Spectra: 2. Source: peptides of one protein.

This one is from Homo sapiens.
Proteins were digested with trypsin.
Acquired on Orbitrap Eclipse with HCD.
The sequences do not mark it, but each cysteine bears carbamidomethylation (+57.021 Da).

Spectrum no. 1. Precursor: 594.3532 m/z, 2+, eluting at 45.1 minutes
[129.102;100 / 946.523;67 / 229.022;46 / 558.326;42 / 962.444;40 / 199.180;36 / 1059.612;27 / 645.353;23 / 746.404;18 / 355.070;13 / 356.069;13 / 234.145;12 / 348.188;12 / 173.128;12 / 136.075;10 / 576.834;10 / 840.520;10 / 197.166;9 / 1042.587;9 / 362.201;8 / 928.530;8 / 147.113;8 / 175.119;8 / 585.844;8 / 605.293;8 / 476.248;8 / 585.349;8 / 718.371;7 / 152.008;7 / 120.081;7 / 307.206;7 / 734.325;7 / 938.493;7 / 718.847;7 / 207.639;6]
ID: KLSLTSPLNSK
Confidence: confident, 99%
Alternatives: nothing close
Fragment matches: y1-H2O 129.102; y1 147.113; y2 234.145; y3 348.188; y5 558.326; prec-H2O^2 585.349; prec-NH3^2 585.844; y6 645.353; y7 746.404; b8 840.520; y9 946.523; y10-NH3 1042.587; y10 1059.612
Probably mixed in: LIDELENSQK [z=2] - y3 362.201; y4 476.248; y5 605.293; y6 718.371; y8 962.444

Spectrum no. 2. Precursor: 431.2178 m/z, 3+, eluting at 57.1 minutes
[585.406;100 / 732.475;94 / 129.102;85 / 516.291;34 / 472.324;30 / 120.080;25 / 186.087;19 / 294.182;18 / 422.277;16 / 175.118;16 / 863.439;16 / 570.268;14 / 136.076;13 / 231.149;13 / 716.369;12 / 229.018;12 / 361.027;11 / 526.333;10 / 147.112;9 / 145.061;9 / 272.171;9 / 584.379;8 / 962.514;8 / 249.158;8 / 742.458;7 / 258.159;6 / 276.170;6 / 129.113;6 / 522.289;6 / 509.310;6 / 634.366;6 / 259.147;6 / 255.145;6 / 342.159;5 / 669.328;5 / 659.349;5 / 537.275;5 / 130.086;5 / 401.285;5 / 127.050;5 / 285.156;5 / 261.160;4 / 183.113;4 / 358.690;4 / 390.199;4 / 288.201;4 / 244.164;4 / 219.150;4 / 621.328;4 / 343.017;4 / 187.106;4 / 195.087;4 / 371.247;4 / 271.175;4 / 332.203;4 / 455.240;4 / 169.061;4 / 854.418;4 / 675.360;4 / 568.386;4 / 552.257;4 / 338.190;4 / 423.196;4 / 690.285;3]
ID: GSGQVFGHLDFK
Confidence: confident, 99%
Alternatives: nothing close
Fragment matches: immonium F 120.080; b2-H2O 127.050; y1-H2O 129.102; y1-NH3 130.086; b2 145.061; y1 147.112; y2 294.182; y6^2 358.690; y4 522.289; y9-NH3^2 537.275; y5 659.349; y6 716.369; y7 863.439; y8 962.514
Probably mixed in: KFLALLR [z=2] - y1 175.118; b2 276.170; y2 288.201; y3 401.285; y4 472.324; y5 585.406; y6 732.475

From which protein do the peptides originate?
Ras-specific guanine nucleotide-releasing factor 2 (RASGRF2, O14827).

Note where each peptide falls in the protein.
GSGQVFGHLDFK (542-553), KLSLTSPLNSK (744-754).

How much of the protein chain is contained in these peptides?
2% of the sequence (23 out of 1237 residues).